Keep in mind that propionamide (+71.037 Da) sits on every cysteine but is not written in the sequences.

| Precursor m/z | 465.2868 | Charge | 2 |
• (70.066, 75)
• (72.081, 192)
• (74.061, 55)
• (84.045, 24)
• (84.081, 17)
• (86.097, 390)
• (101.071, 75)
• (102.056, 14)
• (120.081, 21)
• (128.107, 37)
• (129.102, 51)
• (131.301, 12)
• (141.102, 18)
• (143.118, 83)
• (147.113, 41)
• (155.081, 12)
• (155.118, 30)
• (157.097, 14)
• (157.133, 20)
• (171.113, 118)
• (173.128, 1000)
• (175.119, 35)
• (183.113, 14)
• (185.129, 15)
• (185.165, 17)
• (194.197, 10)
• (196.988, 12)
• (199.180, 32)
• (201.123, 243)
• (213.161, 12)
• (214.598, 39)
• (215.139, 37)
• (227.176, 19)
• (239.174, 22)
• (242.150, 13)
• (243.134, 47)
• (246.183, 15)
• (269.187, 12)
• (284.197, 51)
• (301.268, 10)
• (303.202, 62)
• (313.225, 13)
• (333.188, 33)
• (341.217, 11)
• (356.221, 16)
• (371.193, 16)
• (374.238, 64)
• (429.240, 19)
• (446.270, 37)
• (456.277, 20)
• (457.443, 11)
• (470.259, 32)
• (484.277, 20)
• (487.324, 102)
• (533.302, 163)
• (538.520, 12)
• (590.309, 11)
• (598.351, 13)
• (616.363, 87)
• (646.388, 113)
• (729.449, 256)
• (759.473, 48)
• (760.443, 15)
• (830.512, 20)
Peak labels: Imm-V (72.081), a1 (74.061), Imm-E-H2O (84.045), Imm-K-NH3 (84.081), Imm-L/I (86.097), Imm-E (102.056), y1-H2O (129.102), y1 (147.113), internal GV (157.097), internal LA-CO (157.133), a2 (173.128), b2-H2O (183.113), internal LA (185.129), internal VL-CO (185.165), b2 (201.123), internal VL (213.161), internal LE-CO (215.139), internal LAG (242.150), internal LE (243.134), y2 (246.183), y3 (303.202), internal LAGV (341.217), y7-H2O^2 (356.221), internal ELAG (371.193), y4 (374.238), precursor-H2O^2 (456.277), y5 (487.324), y6-H2O (598.351), y6 (616.363), y7 (729.449)
Best candidate: TVLELAGVK
Probability correct: 99%
Close rivals: none close
Calculated mass: 928.5593 Da
Cleavages seen: 7 of 8
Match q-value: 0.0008
Observed mass: 928.559 Da
Residues whose order the peaks leave open: T1-V2
Probably mixed in: VAILSIGTR/2 at m/z 465.29, with b2 (171.113), y1 (175.119), b3 (284.197), y3 (333.188), y4 (446.270), y5 (533.302), y6 (646.388), y7 (759.473), y8 (830.512)

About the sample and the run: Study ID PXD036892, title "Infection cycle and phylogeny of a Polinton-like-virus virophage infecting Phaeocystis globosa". The sample: method: Q Exactive HF. Cleaved with trypsin. The spectra were recorded with HCD fragmentation.